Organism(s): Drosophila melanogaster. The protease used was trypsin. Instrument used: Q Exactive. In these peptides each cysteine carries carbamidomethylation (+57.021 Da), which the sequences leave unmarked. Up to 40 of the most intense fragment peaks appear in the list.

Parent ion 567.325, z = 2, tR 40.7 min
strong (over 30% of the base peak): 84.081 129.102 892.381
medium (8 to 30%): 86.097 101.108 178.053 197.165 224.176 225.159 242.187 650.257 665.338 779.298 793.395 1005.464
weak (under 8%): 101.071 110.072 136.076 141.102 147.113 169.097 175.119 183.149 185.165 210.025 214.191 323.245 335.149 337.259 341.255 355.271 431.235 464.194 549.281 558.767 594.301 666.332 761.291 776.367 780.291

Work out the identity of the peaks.
175.119 [y1], 431.235 [y3], 594.301 [y4], 665.338 [y5], 793.395 [y6], 242.187 [b2], 341.255 [b3], 776.367 [y6-NH3], 224.176 [b2-H2O], 225.159 [b2-NH3], 323.245 [b3-H2O], 101.108 [a1], 214.191 [a2], 84.081 [immonium K-NH3], 86.097 [immonium L/I], 101.071 [immonium Q], 136.076 [immonium Y]

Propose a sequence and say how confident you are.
{"KLVQAYQQR": "99%"}
Apparently also in the isolation window: KLLEGEECR/2 at m/z 567.28, with 335.149 [y2], 355.271 [b3], 464.194 [y3], 650.257 [y5], 779.298 [y6], 892.381 [y7], 1005.464 [y8]